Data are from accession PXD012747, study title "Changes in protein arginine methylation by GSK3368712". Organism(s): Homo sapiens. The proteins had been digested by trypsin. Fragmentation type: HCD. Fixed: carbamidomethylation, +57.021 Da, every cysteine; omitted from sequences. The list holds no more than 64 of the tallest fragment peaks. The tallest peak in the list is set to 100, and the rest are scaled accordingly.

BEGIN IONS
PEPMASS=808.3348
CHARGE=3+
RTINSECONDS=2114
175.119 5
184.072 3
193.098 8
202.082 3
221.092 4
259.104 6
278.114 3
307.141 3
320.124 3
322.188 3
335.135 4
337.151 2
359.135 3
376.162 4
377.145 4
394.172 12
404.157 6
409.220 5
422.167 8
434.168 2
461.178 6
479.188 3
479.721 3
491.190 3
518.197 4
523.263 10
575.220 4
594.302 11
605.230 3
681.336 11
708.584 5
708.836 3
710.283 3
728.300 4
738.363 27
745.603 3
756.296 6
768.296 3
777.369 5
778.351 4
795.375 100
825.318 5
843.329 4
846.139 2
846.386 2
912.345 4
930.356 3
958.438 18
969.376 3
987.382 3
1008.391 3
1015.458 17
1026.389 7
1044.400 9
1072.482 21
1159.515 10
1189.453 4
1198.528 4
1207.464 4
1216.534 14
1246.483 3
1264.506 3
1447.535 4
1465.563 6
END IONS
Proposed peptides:
  SGGGYGGGYSSGGYGSGGYGGSANSFR, 99%
Calculated monoisotopic mass: 2421.9846 Da | Precursor mass error: -0.9 ppm | Share of listed intensity explained: 81% | Cleavages seen: 21 of 26 | Protein match: ATP-dependent RNA helicase A (DHX9, Q08211) | Protein positions: 1181-1207 | Protein's organism: Homo sapiens | Measured neutral mass: 2421.983 Da | Order taken from the database: S1-G3, G7-Y9
Assignments: 795.38 = y8 | 1072.48 = y11 | 958.44 = y9 | 1015.46 = y10 | 1216.53 = y13 | 394.17 = a5 | 594.30 = y5 | 681.34 = y6 | 1159.52 = y12 | 523.26 = y4 | 1044.40 = b13 | 422.17 = b5 | 193.10 = int GY-CO | 1026.39 = b13-H2O | 404.16 = b5-H2O | 259.10 = b4 | 756.30 = b9 | 461.18 = b6-H2O | 1465.56 = b18 | 409.22 = y3 | 777.37 = y8-H2O | 825.32 = b10-H2O | 175.12 = y1 | 1189.45 = b14-H2O | 778.35 = y8-NH3 | 575.22 = b8-H2O | 1207.46 = b14 | 221.09 = int GY | 843.33 = b10 | 1198.53 = y13-H2O | 518.20 = b7-H2O | 912.35 = b11-H2O | 335.14 = int GGGY | 728.30 = a9 | 202.08 = b3 | 479.19 = b6 | 479.72 = y9 2+ | 322.19 = y2 | 278.11 = int GGY | 930.36 = b11 | 987.38 = b12 | 969.38 = b12-H2O | 1246.48 = b15-H2O | 184.07 = b3-H2O